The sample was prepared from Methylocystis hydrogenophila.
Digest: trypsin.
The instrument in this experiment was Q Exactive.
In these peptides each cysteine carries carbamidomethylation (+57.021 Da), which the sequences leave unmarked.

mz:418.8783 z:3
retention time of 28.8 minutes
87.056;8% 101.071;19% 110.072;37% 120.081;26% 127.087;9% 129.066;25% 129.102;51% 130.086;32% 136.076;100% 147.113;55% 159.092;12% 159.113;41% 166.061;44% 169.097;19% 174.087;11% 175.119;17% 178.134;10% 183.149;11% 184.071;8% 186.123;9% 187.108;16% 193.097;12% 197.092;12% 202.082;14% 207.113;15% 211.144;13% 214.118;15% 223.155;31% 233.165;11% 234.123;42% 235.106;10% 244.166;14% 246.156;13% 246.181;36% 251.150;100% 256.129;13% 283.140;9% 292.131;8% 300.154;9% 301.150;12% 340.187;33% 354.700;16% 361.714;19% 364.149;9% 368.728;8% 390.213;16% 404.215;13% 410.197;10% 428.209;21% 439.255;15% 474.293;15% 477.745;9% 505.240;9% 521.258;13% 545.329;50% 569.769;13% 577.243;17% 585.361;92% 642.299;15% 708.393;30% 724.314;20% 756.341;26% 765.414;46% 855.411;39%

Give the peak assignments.
147.113 = y1, 390.213 = y3, 505.240 = y4, 642.299 = y5, 756.341 = y6, 855.411 = y7, 428.209 = y7++, 477.745 = y8++, 521.258 = y9++, 214.118 = b2, 301.150 = b3, 129.102 = y1-H2O, 130.086 = y1-NH3, 569.769 = y10-NH3++, 197.092 = b2-NH3, 283.140 = b3-H2O, 186.123 = a2, 87.056 = Imm-N, 110.072 = Imm-H, 159.092 = Imm-W

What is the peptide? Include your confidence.
VNSVVNHDGWK, probability 99%
Likely co-fragmented peptide: AGYAEVVK, charge 2, m/z 418.73; its peaks: 129.066 = b2, 246.181 = y2, 292.131 = b3, 474.293 = y4, 545.329 = y5, 708.393 = y6, 765.414 = y7